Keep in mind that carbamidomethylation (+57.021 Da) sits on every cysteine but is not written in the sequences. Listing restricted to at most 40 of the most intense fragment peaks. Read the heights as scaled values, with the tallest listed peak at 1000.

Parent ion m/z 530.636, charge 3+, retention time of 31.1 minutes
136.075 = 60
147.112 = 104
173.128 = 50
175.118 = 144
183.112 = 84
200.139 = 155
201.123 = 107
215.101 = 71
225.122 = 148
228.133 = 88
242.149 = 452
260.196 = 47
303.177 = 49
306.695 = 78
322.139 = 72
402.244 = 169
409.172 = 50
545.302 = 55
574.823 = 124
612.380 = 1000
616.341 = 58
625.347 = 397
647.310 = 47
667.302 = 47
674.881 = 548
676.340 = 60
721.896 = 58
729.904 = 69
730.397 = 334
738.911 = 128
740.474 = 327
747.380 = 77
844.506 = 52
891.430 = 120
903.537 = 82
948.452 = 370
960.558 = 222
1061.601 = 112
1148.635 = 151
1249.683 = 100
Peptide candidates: none found
Precursor neutral mass: 1588.886 Da

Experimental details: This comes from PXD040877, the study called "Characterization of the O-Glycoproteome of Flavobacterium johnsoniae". Derived from Flavobacterium johnsoniae UW101. Experimental condition: strain: UW101; extract: SDS-PAGE gel bands, trypsin digest. The peptides result from digestion with trypsin. Spectrometer: Orbitrap Fusion Lumos.